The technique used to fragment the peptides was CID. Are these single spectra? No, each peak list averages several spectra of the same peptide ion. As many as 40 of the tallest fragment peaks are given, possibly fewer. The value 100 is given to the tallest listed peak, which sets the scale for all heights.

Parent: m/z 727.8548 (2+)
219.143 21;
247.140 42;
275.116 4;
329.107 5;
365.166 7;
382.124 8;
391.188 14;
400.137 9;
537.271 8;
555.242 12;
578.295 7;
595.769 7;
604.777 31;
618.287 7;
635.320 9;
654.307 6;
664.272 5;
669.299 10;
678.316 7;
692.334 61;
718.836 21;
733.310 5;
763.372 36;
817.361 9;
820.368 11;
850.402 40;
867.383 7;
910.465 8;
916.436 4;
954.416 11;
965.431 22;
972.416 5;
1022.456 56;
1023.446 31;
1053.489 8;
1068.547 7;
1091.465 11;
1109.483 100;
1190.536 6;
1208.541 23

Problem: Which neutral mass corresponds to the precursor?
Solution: 1453.695 Da, calculated as (m/z − 1.00728) × 2.

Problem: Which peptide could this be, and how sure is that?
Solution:
  VFVSGDSAGGTIAHH, 0.99

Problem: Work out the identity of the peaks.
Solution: 219.143 (a2); 247.140 (b2); 275.116 (y2-H2O); 391.188 (internal-FVSG); 555.242 (y12(2+)); 578.295 (y5); 595.769 (y13-H2O(2+)); 604.777 (y13(2+)); 635.320 (y6); 669.299 (y14-H2O(2+)); 678.316 (y14(2+)); 718.836 (precursor-H2O(2+)); 820.368 (b9); 850.402 (y9); 965.431 (y10); 1022.456 (y11); 1023.446 (y11+i); 1091.465 (y12-H2O); 1109.483 (y12); 1190.536 (y13-H2O); 1208.541 (y13)

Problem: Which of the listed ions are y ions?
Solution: y5, y6, y9, y10, y11, y12, y13 and y14.

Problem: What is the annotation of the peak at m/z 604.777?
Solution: Assignment for m/z 604.777: y13(2+), i.e. the last 13 residues (VSGDSAGGTIAHH), charge 2+.

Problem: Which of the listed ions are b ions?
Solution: b2 and b9.

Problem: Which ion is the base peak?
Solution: m/z 1109.483 = y12; the last 12 residues (SGDSAGGTIAHH), charge 1+.